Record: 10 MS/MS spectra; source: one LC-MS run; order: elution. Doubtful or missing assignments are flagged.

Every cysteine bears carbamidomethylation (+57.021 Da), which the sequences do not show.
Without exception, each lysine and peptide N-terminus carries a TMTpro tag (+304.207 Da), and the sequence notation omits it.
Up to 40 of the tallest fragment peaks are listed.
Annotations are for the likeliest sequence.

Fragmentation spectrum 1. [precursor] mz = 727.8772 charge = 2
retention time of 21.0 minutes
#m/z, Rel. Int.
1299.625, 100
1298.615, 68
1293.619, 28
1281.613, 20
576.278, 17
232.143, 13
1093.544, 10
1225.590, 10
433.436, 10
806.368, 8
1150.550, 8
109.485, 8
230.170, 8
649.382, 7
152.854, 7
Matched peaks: {"232.143": "y2 +RG", "576.278": "y5 +QSE", "806.368": "y7 +TE", "649.382": "b4"}
What it could be:
1) GSLSTEQSERG [0.85]

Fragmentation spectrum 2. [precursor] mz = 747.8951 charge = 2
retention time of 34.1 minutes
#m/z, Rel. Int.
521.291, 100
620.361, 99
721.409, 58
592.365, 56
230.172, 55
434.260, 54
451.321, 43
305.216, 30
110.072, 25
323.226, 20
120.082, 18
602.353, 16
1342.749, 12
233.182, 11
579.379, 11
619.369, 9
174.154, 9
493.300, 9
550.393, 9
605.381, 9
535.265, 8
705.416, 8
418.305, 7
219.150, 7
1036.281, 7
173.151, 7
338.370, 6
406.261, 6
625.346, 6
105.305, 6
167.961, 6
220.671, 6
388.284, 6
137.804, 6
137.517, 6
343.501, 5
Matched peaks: nothing assigned
What it could be: not identified

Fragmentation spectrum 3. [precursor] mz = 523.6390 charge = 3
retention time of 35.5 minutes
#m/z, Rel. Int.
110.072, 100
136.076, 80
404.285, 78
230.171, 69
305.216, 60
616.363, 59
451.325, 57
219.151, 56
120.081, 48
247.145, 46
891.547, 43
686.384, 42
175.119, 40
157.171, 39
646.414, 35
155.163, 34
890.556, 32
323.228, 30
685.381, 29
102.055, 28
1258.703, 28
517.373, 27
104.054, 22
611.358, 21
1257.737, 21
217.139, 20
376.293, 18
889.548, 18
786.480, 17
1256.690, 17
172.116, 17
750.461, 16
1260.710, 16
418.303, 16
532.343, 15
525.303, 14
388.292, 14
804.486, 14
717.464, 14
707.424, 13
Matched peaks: nothing assigned
What it could be: not identified

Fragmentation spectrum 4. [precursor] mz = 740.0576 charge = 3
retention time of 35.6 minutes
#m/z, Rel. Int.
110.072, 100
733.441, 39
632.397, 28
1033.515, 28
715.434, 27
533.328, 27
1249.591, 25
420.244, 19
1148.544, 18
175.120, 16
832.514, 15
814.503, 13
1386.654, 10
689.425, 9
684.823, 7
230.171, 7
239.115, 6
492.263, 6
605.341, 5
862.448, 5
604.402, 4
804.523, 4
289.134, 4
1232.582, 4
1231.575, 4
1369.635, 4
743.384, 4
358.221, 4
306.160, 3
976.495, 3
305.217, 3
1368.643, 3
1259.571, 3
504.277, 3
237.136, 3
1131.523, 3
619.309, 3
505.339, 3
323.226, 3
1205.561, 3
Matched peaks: {"175.120": "y1 +R", "306.160": "y2 +M", "492.263": "y4 +SV", "862.448": "y7 +EQL", "976.495": "y8 +N", "1033.515": "y9 +G", "1148.544": "y10 +D", "1249.591": "y11 +T", "1386.654": "y12 +H", "420.244": "b1 +D", "533.328": "b2 +L", "632.397": "b3 +V", "733.441": "b4 +T", "832.514": "b5 +V", "743.384": "b11++", "289.134": "y2-NH3", "1131.523": "y10-NH3", "1231.575": "y11-H2O", "1368.643": "y12-H2O", "1369.635": "y12-NH3", "684.823": "y12-H2O++", "715.434": "b4-H2O", "814.503": "b5-H2O", "604.402": "a3", "804.523": "a5", "237.136": "internal-VH", "239.115": "internal-HT", "110.072": "immonium H", "305.217": "tag ion", "1232.582": "y11-H2O iso1"}
What it could be:
1) DLVTVHTDGNEQLSVMR [0.99]

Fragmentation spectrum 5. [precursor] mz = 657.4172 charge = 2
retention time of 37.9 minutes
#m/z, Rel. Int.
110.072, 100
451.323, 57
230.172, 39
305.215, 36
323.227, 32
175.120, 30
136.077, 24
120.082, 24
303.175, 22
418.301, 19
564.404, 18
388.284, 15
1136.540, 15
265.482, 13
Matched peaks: nothing assigned
What it could be: no peptide assigned

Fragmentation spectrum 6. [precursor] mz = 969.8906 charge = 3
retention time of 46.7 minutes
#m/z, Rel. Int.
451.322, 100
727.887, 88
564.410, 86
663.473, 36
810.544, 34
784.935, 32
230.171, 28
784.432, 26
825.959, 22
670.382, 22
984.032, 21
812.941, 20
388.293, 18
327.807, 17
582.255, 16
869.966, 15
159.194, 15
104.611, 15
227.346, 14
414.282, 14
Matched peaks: {"451.322": "y1 +K", "564.410": "y2 +L", "663.473": "y3 +V", "810.544": "y4 +F", "670.382": "b6++", "727.887": "b7++ +D", "784.432": "b8++ +L", "825.959": "b9-H2O++", "869.966": "b10-NH3++", "984.032": "b12-H2O++", "784.935": "b8++ iso1"}
What it could be:
1) TKEQEDDLTSQTLFVLK [0.90]

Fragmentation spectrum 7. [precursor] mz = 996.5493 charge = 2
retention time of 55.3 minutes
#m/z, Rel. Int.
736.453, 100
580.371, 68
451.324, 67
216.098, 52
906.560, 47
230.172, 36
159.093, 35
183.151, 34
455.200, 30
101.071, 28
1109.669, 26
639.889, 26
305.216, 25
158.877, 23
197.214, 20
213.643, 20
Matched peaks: nothing assigned
What it could be: no peptide assigned

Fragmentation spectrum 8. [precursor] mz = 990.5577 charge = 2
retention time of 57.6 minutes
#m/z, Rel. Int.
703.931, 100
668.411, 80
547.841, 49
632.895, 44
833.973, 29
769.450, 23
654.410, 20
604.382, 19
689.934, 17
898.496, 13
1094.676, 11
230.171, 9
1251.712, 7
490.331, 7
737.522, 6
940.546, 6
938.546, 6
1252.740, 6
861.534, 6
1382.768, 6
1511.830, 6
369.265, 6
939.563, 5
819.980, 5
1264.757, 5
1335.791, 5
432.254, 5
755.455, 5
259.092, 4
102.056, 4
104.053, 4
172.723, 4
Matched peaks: nothing assigned
What it could be: not identified

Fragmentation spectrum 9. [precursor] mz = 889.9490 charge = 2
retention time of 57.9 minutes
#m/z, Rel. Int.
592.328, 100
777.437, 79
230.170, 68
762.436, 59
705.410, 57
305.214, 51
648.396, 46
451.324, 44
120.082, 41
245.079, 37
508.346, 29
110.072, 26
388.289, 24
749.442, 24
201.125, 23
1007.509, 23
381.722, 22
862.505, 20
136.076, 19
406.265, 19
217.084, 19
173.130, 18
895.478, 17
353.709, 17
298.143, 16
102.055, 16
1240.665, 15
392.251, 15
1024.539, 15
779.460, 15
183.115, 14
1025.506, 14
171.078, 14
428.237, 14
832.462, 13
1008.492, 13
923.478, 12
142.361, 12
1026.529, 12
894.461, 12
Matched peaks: nothing assigned
What it could be: no reliable match

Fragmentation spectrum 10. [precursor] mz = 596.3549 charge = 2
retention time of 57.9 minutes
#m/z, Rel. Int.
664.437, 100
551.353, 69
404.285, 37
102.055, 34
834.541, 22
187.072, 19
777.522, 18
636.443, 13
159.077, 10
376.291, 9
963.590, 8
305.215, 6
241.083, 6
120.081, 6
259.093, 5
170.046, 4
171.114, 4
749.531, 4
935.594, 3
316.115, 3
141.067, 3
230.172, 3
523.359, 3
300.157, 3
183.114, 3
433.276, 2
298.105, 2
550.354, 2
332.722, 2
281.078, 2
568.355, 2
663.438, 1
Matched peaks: nothing assigned
What it could be: unassigned

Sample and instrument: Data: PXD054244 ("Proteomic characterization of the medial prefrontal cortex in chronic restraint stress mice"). Organism of origin: Mus musculus. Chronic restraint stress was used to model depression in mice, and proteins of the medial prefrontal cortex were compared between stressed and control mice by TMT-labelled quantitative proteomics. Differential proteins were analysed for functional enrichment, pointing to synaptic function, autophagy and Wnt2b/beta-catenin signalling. Sample details: material: medial prefrontal cortex. Digestion protease: trypsin. Mass spectrometer: Orbitrap Fusion Lumos.